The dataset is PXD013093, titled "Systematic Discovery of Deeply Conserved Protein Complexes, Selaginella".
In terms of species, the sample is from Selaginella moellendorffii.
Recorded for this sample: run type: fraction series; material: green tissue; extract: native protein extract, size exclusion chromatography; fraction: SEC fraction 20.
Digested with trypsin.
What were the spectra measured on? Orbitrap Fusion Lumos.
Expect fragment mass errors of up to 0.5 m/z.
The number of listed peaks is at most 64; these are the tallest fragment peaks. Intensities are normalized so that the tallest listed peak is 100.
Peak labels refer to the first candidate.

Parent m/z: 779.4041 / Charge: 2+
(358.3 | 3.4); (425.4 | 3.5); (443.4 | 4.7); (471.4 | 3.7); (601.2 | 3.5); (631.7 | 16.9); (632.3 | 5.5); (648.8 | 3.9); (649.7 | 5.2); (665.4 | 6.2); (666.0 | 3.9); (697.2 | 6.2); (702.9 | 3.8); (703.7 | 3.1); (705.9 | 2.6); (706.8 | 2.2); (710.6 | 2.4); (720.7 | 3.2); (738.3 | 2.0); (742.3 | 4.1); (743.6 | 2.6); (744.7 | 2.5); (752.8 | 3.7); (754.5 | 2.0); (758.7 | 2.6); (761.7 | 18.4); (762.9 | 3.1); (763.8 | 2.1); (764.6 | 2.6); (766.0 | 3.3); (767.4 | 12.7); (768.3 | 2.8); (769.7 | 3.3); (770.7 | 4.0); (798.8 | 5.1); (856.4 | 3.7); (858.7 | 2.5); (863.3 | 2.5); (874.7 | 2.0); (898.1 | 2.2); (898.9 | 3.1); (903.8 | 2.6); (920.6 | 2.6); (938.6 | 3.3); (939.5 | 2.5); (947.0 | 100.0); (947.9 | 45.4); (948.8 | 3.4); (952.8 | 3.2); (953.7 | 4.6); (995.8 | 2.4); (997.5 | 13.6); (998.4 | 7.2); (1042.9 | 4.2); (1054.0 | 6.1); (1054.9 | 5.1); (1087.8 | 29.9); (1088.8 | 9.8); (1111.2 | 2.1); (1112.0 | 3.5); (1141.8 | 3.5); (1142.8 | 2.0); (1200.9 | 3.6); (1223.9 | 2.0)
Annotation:
y10 1087.8
b3 +DLE 358.3
a4 443.4
y10 13C 1088.8
Proposed peptide: DLELPNAEEIVSTK
Certainty: 90%
PTMs: none; Formula: C67H112N16O26; Order not fixed by the main ion series: D1-E3, P5-K14